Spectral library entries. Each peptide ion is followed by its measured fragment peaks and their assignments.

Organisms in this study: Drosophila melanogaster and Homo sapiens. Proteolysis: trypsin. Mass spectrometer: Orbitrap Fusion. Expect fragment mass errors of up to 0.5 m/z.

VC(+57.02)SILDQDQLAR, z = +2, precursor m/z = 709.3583
[
pk 958.33 100 = y8
pk 1158.47 88 = y10
pk 845.25 79 = y7
pk 260.03 43 = b2
pk 730.26 40 = y6
pk 959.30 40 = y8 isotope
pk 1159.45 40 = y10 isotope
pk 117.08 34
pk 329.10 32 = b3-H2O
pk 487.20 30 = y4
pk 846.23 29 = y7 isotope
pk 1071.37 28 = y9
pk 256.04 25
pk 347.09 24 = b3
pk 442.14 21 = b4-H2O
pk 232.05 19 = a2
pk 243.03 19
pk 731.25 16 = y6 isotope
pk 175.08 16 = y1
pk 343.14 15
pk 361.10 14
pk 129.09 14
pk 602.19 14 = y5
pk 246.08 12 = y2
pk 1072.41 12 = y9 isotope
pk 120.09 11
pk 244.08 10
pk 359.16 10 = y3
pk 238.12 9
pk 659.89 9 = y11 2+
pk 143.07 9
pk 474.12 9
pk 173.08 9
pk 242.31 8
pk 169.09 8
pk 414.09 7
pk 201.09 7
pk 130.02 7
pk 432.11 7 = a4
pk 136.09 7
pk 248.02 7
pk 941.42 7 = y8-NH3
pk 230.06 6
pk 187.09 6
pk 217.05 6
pk 713.16 6
pk 470.19 6 = y4-NH3
pk 228.07 6 = y2-H2O
pk 185.05 6
pk 703.28 6
pk 460.19 6 = b4
pk 960.40 5
pk 132.92 5
pk 688.32 5 = b6
pk 284.13 5
pk 316.10 5
pk 545.20 5 = a5
pk 226.03 5
pk 261.03 5
pk 488.19 5 = y4 isotope
pk 608.30 5
pk 683.06 5
pk 342.03 5
pk 931.35 5 = b8
pk 459.12 5
pk 341.10 5 = y3-H2O
pk 357.08 5
pk 701.03 5
pk 629.79 5
pk 215.08 5
pk 185.98 5
pk 446.11 5
pk 579.38 5
pk 214.09 4
pk 603.16 4 = y5 isotope
pk 227.09 4
pk 159.07 4
pk 529.31 4
pk 210.99 4
pk 454.11 4
pk 604.33 4
pk 362.14 4
pk 147.03 4
pk 1141.43 4 = y10-NH3
pk 360.10 4
pk 257.05 4
pk 601.02 4
pk 231.15 4
pk 528.24 4
pk 330.16 4
pk 156.99 4 = y1-H2O
pk 847.12 4
pk 819.41 4
pk 570.37 4
pk 449.30 4
pk 461.05 4
pk 600.10 4
pk 651.19 4
pk 220.06 4
pk 229.08 4
]
Estimated confidence: firm, 99%

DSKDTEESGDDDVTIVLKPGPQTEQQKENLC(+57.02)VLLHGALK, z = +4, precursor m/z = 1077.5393
[
pk 1180.74 100 = y21 2+
pk 1073.37 60 = p-H2O 4+
pk 129.05 55 = y1-H2O
pk 1181.60 48
pk 738.70 29
pk 1048.89 24
pk 747.81 18 = b14 2+ or y13 2+
pk 1027.25 18
pk 1068.79 17
pk 676.15 17 = b6
pk 901.23 16
pk 787.39 16 = y21 3+ or b7-H2O
pk 795.45 16
pk 1012.93 14
pk 242.18 13 = y2-H2O
pk 979.64 13
pk 1168.21 12 = y32 3+
pk 547.10 12 = b5
pk 1049.82 12
pk 972.54 12
pk 525.23 12 = y5
pk 1168.97 12
pk 388.25 12 = y4
pk 1074.10 12
pk 739.68 12
pk 1041.31 11
pk 1024.40 11 = b28 3+
pk 804.23 11 = b15 2+ or b23-H2O 3+
pk 1061.87 11
pk 1172.58 11
pk 805.18 11
pk 446.07 10 = b4
pk 866.39 10
pk 1182.59 10
pk 788.02 10
pk 854.33 9 = b16 2+
pk 1179.73 9
pk 1046.35 9 = b10-H2O
pk 975.04 8
pk 824.35 8
pk 751.33 8 = y7
pk 1043.66 8
pk 845.02 8
pk 1045.34 7
pk 829.93 7
pk 830.73 7
pk 1051.20 7
pk 977.43 7
pk 1023.04 7 = b19 2+
pk 526.21 7
pk 1069.77 7
pk 786.33 7
pk 991.38 7
pk 877.46 7
pk 287.09 7
pk 1071.41 6
pk 938.91 6
pk 951.82 6
pk 1350.89 6 = y24 2+
pk 1103.68 6 = y19 2+
pk 356.09 6
pk 812.13 6
pk 1140.02 6
pk 867.53 6
pk 891.37 6
pk 1212.22 6
pk 839.91 6
pk 910.61 6
pk 504.13 6
pk 1082.15 6
pk 1051.85 6
pk 1100.11 6
pk 845.78 6
pk 1042.20 6
pk 658.13 6
pk 1010.41 6 = y9
pk 447.06 6
pk 331.14 6
pk 1211.28 5
pk 796.21 5
pk 130.04 5
pk 341.18 5
pk 638.27 5 = y6
pk 1037.12 5
pk 1028.28 5
pk 855.48 5
pk 1171.74 5
pk 1108.05 5
pk 1162.44 5
pk 759.28 5
pk 968.53 5
pk 812.98 5
pk 1113.76 5
pk 853.46 5
pk 868.52 5
pk 777.19 5
pk 375.17 5
pk 1064.23 5 = b10
pk 728.42 5
pk 763.17 5
]
Estimated confidence: firm, 99%